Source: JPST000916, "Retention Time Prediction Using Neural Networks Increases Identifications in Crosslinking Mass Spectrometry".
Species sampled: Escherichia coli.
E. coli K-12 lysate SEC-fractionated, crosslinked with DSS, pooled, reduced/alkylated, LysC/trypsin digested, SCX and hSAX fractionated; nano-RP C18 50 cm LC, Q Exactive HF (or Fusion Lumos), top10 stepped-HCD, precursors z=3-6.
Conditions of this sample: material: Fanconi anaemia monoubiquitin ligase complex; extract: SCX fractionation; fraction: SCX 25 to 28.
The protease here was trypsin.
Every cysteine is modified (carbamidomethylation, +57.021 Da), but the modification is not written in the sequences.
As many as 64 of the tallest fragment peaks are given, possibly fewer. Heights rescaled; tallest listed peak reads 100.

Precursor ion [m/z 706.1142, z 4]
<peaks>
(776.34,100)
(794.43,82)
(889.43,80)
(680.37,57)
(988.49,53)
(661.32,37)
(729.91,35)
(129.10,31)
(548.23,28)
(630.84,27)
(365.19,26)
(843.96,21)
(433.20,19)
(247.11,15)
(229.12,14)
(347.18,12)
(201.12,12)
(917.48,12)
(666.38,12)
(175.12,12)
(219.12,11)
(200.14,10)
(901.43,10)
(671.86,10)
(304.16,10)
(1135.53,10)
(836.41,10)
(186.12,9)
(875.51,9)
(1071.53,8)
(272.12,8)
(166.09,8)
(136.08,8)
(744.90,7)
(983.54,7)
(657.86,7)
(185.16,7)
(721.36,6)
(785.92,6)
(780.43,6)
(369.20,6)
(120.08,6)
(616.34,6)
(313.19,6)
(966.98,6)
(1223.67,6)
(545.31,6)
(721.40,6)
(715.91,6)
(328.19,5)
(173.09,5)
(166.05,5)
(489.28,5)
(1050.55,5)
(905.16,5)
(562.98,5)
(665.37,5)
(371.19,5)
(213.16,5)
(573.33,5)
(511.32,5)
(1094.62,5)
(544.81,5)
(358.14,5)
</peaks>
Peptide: NIHPSKVVNVGDVVEVM[+15.9949]VLDIDEER
ID confidence: high, 99%
Formula: C121H201N33O42S | Explained intensity: 79% | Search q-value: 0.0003 | Protein's organism: Escherichia coli | Precursor neutral mass: 2820.428 Da | Stretches of unproven order: N1-H3, P4-V8, N9-V10
Fragment ions: 175.12 [y1], 304.16 [y2], 433.20 [y3], 548.23 [y4], 661.32 [y5], 776.34 [y6], 889.43 [y7], 988.49 [y8], 1135.53 [y9], 365.19 [b3], 875.51 [b8], 544.81 [b10++], 573.33 [b11++], 630.84 [b12++], 680.37 [b13++], 729.91 [b14++], 794.43 [b15++], 843.96 [b16++], 562.98 [b16+++], 917.48 [b17++], 1071.53 [y9-CH4SO], 347.18 [b3-H2O], 671.86 [b13-NH3++], 785.92 [b15-NH3++], 200.14 [a2], 185.16 [int. VL-CO], 201.12 [int. VE-CO], 213.16 [int. VL], 219.12 [int. VM[+15.9949]-CO], 229.12 [int. VE], 247.11 [int. VM[+15.9949]], 272.12 [int. VGD], 313.19 [int. PSK], 328.19 [int. VVE], 371.19 [int. VGDV], 511.32 [int. PSKVV], 545.31 [b10++ iso1]